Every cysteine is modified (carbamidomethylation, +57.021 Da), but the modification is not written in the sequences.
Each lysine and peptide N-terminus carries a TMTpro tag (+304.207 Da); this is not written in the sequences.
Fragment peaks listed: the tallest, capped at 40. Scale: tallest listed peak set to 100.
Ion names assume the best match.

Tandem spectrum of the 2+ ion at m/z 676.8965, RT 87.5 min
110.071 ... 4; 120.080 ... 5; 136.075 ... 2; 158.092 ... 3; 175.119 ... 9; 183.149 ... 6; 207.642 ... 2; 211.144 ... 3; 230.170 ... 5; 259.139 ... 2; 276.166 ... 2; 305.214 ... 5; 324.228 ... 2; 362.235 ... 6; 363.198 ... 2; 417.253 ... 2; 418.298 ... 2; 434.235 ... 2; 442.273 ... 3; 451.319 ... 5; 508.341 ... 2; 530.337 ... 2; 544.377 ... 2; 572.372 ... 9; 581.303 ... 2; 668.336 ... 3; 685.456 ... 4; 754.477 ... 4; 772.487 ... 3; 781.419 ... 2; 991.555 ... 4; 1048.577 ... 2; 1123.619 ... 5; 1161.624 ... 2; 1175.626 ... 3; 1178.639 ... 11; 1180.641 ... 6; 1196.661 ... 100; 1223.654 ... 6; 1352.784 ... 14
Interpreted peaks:
- precursor, 1352.78
- y1, 175.12
- b3, 572.37
- b1, 362.24
- imm(F), 120.08
- cleaved tag, 305.21
- y9, 991.56
- b4, 685.46
- b5-H2O, 754.48
- b5, 772.49
- y1-NH3, 158.09
- y6, 668.34
- a3, 544.38
- y7, 781.42
- y2-NH3, 259.14
- y4, 434.24
- int. PIL, 324.23
- y2, 276.17
- y5, 581.30
- y3, 363.20
Best candidate: GPILSFASTR
Assignment confidence: 99%
PTMs: only the fixed ones
Chemical formula: C55[13C]7H102N14[15N]2O17
Precursor mass error: +0.0 ppm
Explained intensity: 33%
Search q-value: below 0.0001
From protein: Replication factor C subunit 5 (Rfc5, Q9D0F6)
Residues: 102-111
Taxon: Mus musculus

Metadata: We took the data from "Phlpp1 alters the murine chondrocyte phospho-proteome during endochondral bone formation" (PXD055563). Species sampled: Mus musculus. Peptides were produced with trypsin as the protease. Analysis was carried out on Orbitrap Fusion Lumos.